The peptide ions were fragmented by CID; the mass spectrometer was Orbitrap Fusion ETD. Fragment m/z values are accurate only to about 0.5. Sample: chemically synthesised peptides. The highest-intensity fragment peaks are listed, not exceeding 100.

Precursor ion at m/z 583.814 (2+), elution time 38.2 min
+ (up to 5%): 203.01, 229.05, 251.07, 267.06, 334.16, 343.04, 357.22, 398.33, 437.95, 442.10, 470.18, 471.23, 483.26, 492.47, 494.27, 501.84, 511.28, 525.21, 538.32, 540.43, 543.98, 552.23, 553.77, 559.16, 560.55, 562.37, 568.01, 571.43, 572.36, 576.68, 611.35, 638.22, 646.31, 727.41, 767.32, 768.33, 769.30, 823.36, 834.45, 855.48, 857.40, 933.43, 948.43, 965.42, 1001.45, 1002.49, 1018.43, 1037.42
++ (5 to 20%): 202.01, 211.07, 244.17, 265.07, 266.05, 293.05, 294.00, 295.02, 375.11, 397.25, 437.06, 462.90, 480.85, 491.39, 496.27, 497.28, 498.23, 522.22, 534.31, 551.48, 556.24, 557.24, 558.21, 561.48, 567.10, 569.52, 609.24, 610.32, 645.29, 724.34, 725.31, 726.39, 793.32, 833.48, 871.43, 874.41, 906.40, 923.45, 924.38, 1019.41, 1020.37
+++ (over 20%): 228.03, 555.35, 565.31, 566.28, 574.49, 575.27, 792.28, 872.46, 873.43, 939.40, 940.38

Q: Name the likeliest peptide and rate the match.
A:
1. VQFFSSNLPK, high

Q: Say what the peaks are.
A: 211.07 b2-NH3, 228.03 b2, 244.17 y2, 375.11 b3, 471.23 y4, 494.27 a4, 522.22 b4, 558.21 y5, 574.49 p-H2O^2+, 609.24 b5, 645.29 y6, 646.31 y6 13C, 792.28 y7 or b7-H2O, 906.40 b8-NH3, 923.45 b8, 924.38 b8 13C, 939.40 y8, 940.38 y8 13C, 1002.49 b9-H2O

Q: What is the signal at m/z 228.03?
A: The ion b2 accounts for m/z 228.03: the first 2 residues (VQ), charge 1+.

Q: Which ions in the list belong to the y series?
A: y2, y4, y5, y6 and y8.

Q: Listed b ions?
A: b2, b3, b4, b5 and b8.